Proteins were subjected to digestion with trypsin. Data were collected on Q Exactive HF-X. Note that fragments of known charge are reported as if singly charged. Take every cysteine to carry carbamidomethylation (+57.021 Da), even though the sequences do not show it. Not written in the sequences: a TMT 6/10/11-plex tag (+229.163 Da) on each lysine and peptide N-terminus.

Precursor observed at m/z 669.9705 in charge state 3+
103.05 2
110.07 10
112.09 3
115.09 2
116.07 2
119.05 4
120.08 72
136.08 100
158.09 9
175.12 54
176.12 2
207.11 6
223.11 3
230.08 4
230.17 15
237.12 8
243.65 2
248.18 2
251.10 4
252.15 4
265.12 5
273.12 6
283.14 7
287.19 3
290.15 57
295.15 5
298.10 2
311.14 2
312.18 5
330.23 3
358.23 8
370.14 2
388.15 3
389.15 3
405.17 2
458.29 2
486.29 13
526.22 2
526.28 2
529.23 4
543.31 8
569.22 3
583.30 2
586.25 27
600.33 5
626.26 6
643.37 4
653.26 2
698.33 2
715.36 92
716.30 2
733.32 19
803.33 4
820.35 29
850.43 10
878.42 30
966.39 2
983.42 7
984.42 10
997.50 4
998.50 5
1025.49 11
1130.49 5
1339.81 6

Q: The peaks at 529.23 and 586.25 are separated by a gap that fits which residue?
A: Here the gap is 57.02, a match for glycine (G) with its residue mass of 57.02.

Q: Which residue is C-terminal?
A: Arginine (R)

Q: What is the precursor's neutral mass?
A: 2006.890 Da, where the mass equals 3 times (m/z − 1.00728).

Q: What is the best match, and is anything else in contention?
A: {"GAQGGDYFYSFGGCHR": 0.99}

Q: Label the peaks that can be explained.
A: immonium Y 136.08, b6 715.36, immonium F 120.08, y1 175.12, b7 878.42, y7 820.35, y5 586.25, y6 733.32, intact tag 230.17, b3 486.29, b8 1025.49, immonium H 110.07, a7 850.43, y1-NH3 158.09, b2 358.23, b4 543.31, int YF-CO 283.14, y8 983.42, y2 312.18, y4 2+ 265.12, b5 600.33, y2-NH3 295.15, y9 1130.49, y4 529.23, int YS 251.10, int GGD 230.08, y7-NH3 803.33, a8 997.50, immonium R-NH3 112.09, y5-NH3 569.22, a2 330.23, b1 287.19, int YS-CO 223.11, b5-NH3 583.30, y8-NH3 966.39, y6-NH3 716.30, int YF 311.14, a3 458.29, b6-NH3 698.33, b4-NH3 526.28, int CH 298.10

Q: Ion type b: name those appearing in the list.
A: b1, b2, b3, b4, b5, b6, b7 and b8.